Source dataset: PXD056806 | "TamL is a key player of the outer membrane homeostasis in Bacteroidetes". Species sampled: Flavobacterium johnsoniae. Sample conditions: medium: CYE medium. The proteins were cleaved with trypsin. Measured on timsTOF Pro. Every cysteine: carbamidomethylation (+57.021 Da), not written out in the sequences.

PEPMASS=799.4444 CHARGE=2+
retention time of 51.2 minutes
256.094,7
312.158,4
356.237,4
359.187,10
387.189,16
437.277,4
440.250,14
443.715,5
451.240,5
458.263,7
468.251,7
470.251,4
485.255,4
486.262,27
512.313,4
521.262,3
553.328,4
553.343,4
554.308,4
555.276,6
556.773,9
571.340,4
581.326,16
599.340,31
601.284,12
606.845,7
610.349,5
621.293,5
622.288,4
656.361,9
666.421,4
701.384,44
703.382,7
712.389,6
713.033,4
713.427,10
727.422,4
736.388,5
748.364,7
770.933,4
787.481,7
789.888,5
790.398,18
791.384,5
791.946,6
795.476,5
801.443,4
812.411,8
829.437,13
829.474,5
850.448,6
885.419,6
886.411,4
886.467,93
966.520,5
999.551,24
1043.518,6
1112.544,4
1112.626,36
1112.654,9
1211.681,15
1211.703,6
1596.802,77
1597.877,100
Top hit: GSEIVLIGQPDVKDK (confidence 99%)
Modified residues: none
Chemical formula: C70H120N18O24
Theoretical neutral mass: 1596.8723 Da
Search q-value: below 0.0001
Matched peaks:
1597.877,p
886.467,y8
701.384,y6
1112.626,y10
599.340,b6
486.262,b5
999.551,y9
387.189,b4
581.326,b6-H2O
440.250,int. PDVK
829.437,y7
812.411,y7-NH3
458.263,a5
468.251,b5-H2O
256.094,b3-H2O
555.276,int. PDVKD
1211.703,y11
727.422,y13++
312.158,int. PDV
770.933,y14++